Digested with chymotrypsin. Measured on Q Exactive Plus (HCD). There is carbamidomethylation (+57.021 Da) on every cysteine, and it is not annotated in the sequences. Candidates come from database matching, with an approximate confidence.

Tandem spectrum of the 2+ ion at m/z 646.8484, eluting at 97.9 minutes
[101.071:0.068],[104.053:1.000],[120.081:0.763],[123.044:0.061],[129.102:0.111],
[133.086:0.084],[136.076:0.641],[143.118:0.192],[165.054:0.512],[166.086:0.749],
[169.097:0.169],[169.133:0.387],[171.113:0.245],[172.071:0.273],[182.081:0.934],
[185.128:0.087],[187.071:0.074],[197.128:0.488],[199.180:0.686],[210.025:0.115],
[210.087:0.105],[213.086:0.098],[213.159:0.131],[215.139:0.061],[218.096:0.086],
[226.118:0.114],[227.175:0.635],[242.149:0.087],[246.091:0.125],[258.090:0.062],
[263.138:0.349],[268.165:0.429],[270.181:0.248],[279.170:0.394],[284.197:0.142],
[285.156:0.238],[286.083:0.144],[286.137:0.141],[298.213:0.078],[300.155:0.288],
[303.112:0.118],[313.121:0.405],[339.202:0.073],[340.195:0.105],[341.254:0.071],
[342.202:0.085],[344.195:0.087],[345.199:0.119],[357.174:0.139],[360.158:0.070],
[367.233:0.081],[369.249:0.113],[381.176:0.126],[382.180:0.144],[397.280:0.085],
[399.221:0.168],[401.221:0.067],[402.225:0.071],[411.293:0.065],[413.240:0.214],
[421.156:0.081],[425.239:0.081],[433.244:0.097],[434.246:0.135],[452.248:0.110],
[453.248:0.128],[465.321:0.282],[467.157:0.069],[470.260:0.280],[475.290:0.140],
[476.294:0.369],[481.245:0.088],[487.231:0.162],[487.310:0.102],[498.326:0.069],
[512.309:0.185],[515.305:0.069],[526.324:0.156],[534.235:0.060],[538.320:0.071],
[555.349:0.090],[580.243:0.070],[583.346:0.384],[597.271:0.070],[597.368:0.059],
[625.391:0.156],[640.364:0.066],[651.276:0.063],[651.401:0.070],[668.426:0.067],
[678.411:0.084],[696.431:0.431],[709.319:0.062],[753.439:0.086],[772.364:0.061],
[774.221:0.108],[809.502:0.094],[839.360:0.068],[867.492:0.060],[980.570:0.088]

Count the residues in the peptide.
Length: 12 residues.

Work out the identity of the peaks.
182.081 → y1
313.121 → y2
597.271 → y5
227.175 → b2
397.280 → b4
526.324 → b5
625.391 → b6
696.431 → b7
809.502 → b8
980.570 → b10
467.157 → y4-NH3
580.243 → y5-NH3
651.276 → y6-NH3
678.411 → b7-H2O
199.180 → a2
498.326 → a5
242.149 → internal ALG
284.197 → internal LLG
285.156 → internal LGN
286.137 → internal GEV
300.155 → internal LGE
303.112 → internal GNM
357.174 → internal GEVA
399.221 → internal LGEV
413.240 → internal LLGE
104.053 → imm(M)
136.076 → imm(Y)

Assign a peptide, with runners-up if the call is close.
ILLGEVALGNMY (confidence 0.99)

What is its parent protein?
Poly [ADP-ribose] polymerase 1 (PARP1, P09874), residues 919 to 930.

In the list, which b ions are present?
b2, b4, b5, b6, b7, b8 and b10.